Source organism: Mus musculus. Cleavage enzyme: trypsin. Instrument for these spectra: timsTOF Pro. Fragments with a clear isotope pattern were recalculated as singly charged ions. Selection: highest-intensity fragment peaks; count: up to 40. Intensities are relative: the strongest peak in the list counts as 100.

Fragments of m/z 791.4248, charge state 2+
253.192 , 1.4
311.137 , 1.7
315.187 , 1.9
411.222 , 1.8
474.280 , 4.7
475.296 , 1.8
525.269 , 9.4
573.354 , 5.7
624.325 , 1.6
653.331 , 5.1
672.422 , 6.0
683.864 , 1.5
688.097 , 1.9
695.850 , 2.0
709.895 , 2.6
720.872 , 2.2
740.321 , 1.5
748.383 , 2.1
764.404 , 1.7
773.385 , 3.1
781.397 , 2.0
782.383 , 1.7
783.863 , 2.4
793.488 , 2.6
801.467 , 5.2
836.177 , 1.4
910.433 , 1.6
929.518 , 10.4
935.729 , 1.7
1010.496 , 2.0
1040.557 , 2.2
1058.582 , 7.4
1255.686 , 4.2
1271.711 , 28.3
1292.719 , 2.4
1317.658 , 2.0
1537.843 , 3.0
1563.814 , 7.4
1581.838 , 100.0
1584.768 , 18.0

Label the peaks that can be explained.
474.280 [y3 +LWR]; 573.354 [y4 +V]; 672.422 [y5 +V]; 801.467 [y6 +E]; 929.518 [y7 +Q]; 1271.711 [y9 +K(hib)Q]; 709.895 [y10^2+ +F]; 311.137 [b2 +YF]; 525.269 [b3 +K(hib)]; 653.331 [b4 +Q]; 781.397 [b5 +Q]; 910.433 [b6 +E]; 1040.557 [y8-NH3]; 695.850 [b10-NH3^2+]; 1581.838 [precursor]

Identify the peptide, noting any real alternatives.
YFK(hib)QQEVVLWR, fairly confident, 90%

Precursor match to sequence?
From the calculated m/z, 791.4248, an error of 0.0 ppm follows.